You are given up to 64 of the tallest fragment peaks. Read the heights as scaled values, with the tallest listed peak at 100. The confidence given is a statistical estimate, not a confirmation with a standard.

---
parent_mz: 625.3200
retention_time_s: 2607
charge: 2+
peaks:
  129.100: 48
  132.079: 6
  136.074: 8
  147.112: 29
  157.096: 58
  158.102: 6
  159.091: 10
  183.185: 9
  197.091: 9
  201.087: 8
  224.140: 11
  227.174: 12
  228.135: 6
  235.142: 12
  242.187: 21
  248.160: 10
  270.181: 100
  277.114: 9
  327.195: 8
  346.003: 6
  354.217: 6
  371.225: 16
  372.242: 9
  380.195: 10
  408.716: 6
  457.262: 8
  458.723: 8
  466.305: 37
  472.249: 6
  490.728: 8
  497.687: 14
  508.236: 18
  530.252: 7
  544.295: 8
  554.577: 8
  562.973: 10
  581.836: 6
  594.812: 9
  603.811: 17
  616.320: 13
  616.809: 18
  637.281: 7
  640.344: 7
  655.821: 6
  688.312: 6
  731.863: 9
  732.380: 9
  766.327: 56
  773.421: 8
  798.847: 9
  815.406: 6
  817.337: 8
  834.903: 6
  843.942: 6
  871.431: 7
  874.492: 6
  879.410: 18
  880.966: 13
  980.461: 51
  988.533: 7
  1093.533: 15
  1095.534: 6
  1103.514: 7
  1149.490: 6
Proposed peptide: (+43.01)-LITLEEEMTK (prob. 85%)
Modifications: carbamylation on the N-terminus; Molecular formula: C53H92N12O20S; Explained intensity: 61%; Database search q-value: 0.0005; Species: Homo sapiens; Precursor neutral mass: 1248.625 Da; Order not shown by the fragments: none
Fragment ions: y1 147.112, y2 248.160, y4 508.236, y5 637.281, y6 766.327, y7 879.410, y8 980.461, y8++ 490.728, y9 1093.533, b1 157.096, b2 270.181, b3 371.225, b7 871.431, b9 1103.514, b4-H2O 466.305, a1 129.100, a2 242.187, p-H2O++ 616.320, p-NH3++ 616.809, int ITLE 457.262, b1 M+1 158.102

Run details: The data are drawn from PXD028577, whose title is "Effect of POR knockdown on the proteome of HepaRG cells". Taxonomy: Homo sapiens. Proteomic effects of CRISPR/Cas9-mediated POR knockdown in the human hepatic cell line HepaRG were studied. Two independent POR knockdown lines were compared with a vector control line using label-free LC-MS/MS, with three biological replicates each. The protein sample was treated with trypsin for digestion. The data come from 6550 iFunnel Q-TOF LC/MS.